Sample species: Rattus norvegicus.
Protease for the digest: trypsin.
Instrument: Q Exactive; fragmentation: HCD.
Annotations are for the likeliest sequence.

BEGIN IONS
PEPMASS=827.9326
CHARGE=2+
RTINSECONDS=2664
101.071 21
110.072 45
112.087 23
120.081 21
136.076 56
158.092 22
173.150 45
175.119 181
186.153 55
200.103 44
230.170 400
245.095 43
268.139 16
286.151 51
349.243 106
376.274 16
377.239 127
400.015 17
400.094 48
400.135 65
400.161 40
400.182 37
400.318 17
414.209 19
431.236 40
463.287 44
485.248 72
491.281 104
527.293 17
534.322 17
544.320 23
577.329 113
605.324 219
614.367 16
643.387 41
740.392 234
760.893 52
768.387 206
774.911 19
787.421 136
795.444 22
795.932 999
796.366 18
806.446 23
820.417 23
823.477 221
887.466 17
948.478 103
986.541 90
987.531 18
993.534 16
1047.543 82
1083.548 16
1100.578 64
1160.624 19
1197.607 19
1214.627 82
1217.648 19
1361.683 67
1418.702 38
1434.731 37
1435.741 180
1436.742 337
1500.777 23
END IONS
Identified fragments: 101.071 -> immonium Q; 112.087 -> immonium R-NH3; 120.081 -> immonium F; 136.076 -> immonium Y; 158.092 -> y1-NH3; 175.119 -> y1; 230.170 -> intact tag; 286.151 -> y2-NH3; 349.243 -> a1; 377.239 -> b1; 414.209 -> y4-NH3; 431.236 -> y4; 463.287 -> a2; 491.281 -> b2; 527.293 -> y5-NH3; 544.320 -> y5; 577.329 -> a3; 605.324 -> b3; 643.387 -> y6; 740.392 -> a4; 768.387 -> b4; 795.932 -> precursor-CH4SO^2; 823.477 -> y8-CH4SO; 948.478 -> b6-CH4SO; 986.541 -> y9-CH4SO; 1047.543 -> b7-CH4SO; 1100.578 -> y10-CH4SO; 1160.624 -> b8-CH4SO; 1214.627 -> y11-CH4SO; 1217.648 -> b9-CH4SO
Best match: [TMT6plex]-FNNYPM[Oxidation]VLGAQR
Assignment confidence: very high
Modified residues: a TMT 6/10/11-plex tag on the N-terminus and oxidation on M6; Formula: C71[13C]4H116N19[15N]O20S; Error: +0.4 ppm; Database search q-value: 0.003; Protein match: E3 ubiquitin-protein ligase TRIM21 (Trim21, D4ACF2); Taxon: Rattus norvegicus; Precursor neutral mass: 1653.851 Da